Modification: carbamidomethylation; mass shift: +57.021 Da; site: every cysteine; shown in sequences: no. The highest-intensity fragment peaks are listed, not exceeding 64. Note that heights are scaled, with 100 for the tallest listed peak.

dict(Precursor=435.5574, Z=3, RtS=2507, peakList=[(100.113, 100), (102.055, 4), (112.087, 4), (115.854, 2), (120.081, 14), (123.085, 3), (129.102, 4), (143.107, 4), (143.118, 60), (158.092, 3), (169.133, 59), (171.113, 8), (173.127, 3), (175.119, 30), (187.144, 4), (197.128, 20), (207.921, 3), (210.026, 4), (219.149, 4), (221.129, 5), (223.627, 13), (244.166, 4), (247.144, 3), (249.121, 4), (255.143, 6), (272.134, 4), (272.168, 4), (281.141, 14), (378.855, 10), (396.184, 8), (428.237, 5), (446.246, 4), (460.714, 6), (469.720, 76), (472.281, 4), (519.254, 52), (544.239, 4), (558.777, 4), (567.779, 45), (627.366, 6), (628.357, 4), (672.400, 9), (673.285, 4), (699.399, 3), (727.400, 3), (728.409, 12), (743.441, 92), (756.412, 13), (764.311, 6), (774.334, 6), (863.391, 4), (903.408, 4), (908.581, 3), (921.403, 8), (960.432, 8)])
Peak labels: 469.720 [y(7)++] | 143.118 [a(2)+] | 169.133 [int PV-CO] | 519.254 [y(8)++] | 567.779 [y(9)++] | 175.119 [y(1)+] | 197.128 [int PV] | 120.081 [F immonium] | 281.141 [y(4)++] | 223.627 [y(3)++] | 378.855 [y(9)+++] | 921.403 [y(7)-NH3+] | 396.184 [y(6)++] | 171.113 [b(2)+] | 774.334 [y(6)-NH3+] | 460.714 [y(7)-H2O++] | 428.237 [y(3)-H2O+] | 221.129 [int FT-CO] | 272.134 [y(2)-H2O+] | 112.087 [R-NH3 immonium] | 446.246 [y(3)+] | 249.121 [int FT] | 102.055 [E immonium] | 219.149 [int VF-CO] | 673.285 [y(5)-NH3+] | 558.777 [y(9)-H2O++] | 158.092 [y(1)-NH3+] | 247.144 [int VF]
Shortlist:
#1 GIPVFTEDRDR (99%)
Molecular formula: C56H89N17O19 | Monoisotopic mass: 1303.6521 Da | Share of listed intensity explained: 60% | Backbone bonds with an ion: 7 of 10 | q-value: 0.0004

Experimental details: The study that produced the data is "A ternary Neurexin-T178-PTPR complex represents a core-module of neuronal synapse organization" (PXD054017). The study's record names Mus musculus and Rattus norvegicus. The proteins had been digested by trypsin.